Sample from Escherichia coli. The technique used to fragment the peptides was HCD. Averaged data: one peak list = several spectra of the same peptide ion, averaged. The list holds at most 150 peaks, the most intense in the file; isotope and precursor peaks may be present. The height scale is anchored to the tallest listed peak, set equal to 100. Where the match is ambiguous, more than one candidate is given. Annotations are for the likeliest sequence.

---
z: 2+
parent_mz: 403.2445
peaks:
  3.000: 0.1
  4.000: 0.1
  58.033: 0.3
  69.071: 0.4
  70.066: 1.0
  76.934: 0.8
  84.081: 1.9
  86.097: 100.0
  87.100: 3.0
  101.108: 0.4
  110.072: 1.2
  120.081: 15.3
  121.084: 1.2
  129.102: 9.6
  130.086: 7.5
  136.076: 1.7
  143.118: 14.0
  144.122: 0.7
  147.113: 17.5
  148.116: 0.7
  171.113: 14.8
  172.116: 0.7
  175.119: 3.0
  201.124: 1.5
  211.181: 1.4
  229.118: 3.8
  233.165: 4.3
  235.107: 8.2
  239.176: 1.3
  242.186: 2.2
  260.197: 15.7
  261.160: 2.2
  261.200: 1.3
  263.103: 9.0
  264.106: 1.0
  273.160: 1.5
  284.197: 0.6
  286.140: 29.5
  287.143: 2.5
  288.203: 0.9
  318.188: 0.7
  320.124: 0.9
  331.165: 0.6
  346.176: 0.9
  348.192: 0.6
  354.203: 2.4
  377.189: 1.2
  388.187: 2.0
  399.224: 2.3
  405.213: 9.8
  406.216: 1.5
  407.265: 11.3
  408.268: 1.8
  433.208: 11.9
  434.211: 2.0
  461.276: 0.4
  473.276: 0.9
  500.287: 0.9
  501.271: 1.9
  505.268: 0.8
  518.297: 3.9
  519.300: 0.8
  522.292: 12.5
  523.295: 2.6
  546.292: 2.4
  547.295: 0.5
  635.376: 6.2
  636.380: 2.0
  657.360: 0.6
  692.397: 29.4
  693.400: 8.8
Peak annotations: y1 147.113 | y2 260.197 | y3 407.265 | y4 522.292 | y5 635.376 | y6 692.397 | b2 171.113 | b3 284.197 | b4 399.224 | b5 546.292 | y1-H2O 129.102 | y1-NH3 130.086 | y2-H2O 242.186 | y4-NH3 505.268 | a2 143.118 | a5 518.297 | int(ID-CO) 201.124 | int(ID) 229.118 | int(FL-CO) 233.165 | int(DF-CO) 235.107 | int(FL) 261.160 | int(DF) 263.103 | int(GID) 286.140 | int(GIDF) 433.208 | K-NH3 immonium 84.081 | L/I immonium 86.097 | K immonium 101.108 | F immonium 120.081 | L/I immonium 13C 87.100 | F immonium 13C 121.084 | a2 13C 144.122 | y1 13C 148.116 | b2 13C 172.116 | y2 13C 261.200 | int(DF) 13C 264.106 | int(GID) 13C 287.143 | y3 13C 408.268 | int(GIDF) 13C 434.211 | a5 13C 519.300 | y4 13C 523.295 | b5 13C 547.295 | y5 13C 636.380 | y6 13C 693.400
Peptide call: LGIDFLK
Match confidence: firm
Modified residues: none
Formula: C39H64N8O10
Theoretical neutral mass: 804.4745 Da
Intensity explained: 90%
Species: Escherichia coli
Order not fixed by the main ion series: none